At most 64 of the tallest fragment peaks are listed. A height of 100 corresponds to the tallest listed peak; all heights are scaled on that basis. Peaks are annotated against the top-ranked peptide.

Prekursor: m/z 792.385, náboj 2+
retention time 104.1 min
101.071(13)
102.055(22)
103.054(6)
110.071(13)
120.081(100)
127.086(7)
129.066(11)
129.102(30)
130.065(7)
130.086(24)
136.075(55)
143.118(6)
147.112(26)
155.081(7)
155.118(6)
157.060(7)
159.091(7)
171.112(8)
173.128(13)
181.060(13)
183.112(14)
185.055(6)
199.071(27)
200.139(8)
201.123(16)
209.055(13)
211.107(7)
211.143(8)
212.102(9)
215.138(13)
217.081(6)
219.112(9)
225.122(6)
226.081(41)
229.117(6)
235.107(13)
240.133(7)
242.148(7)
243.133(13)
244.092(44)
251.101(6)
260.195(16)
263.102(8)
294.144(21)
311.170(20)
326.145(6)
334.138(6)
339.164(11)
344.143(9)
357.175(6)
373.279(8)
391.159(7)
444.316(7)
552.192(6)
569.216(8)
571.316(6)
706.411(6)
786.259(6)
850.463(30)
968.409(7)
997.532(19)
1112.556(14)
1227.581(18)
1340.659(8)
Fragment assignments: 147.112 (y1 +K), 260.195 (y2 +L), 373.279 (y3 +L), 444.316 (y4 +A), 706.411 (y6 +DF), 850.463 (y8 +GS), 997.532 (y9 +F), 1112.556 (y10 +D), 1227.581 (y11 +D), 1340.659 (y12 +I), 244.092 (b2 +EN), 357.175 (b3 +I), 129.102 (y1-H2O), 130.086 (y1-NH3), 226.081 (b2-H2O), 339.164 (b3-H2O), 569.216 (b5-H2O), 102.055 (a1), 201.123 (internal-ID-CO), 219.112 (internal-FA), 229.117 (internal-ID), 235.107 (internal-DF-CO), 263.102 (internal-DF), 334.138 (internal-DFA), 344.143 (internal-IDD), 120.081 (imm(F))
Match: ENIDDFGSDFALLK [99%]
Modifications: none | Bonds covered: 10 of 13 | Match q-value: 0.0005

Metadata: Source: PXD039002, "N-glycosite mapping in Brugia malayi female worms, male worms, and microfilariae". Source organism: Brugia malayi. The sample: material: microfilariae; time: microfilariae; treatment: PNGase F deglycosylation in 18O water; extract: total tryptic peptides (no enrichment). Cleavage enzyme: trypsin. MS instrument: Q Exactive | fragmentation: HCD.